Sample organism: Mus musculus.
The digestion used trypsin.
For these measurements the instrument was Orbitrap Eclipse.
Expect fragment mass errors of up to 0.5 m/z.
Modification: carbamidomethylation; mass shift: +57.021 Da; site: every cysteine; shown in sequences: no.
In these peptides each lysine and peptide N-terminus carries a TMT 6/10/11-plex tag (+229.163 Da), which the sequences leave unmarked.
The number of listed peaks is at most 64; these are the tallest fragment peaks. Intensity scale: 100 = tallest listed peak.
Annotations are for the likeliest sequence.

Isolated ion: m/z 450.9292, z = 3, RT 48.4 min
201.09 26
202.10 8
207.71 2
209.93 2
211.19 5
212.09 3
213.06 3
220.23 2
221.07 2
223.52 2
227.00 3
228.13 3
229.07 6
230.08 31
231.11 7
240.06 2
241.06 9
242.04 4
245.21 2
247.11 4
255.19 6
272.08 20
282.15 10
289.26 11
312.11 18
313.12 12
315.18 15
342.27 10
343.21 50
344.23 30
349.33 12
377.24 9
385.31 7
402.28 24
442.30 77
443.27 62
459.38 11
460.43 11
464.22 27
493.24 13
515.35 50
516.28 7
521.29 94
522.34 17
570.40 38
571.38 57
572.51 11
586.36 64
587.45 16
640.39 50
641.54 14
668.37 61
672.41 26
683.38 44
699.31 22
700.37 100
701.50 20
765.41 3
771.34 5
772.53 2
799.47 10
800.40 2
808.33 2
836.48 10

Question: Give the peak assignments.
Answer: {"289.26": "y2", "342.27": "y6++", "349.33": "a1", "377.24": "b1", "385.31": "y3-NH3", "402.28": "y3", "464.22": "b2", "493.24": "a3", "515.35": "y4", "516.28": "y4 iso1", "521.29": "b3", "522.34": "b3 iso1", "586.36": "y5", "587.45": "y5 iso1", "668.37": "b4", "683.38": "y6", "765.41": "b5", "836.48": "b6"}

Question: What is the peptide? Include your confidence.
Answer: FSGFPALINR, very strong, 99%

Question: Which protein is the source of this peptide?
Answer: Sucrase-isomaltase, intestinal (Mgam, A0A571BF69), residues 1269 to 1278.

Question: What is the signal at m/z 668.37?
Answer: The signal at m/z 668.37 is annotated b4: the first 4 residues (FSGF), charge 1+.

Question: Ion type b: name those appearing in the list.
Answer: b1, b2, b3, b4, b5 and b6.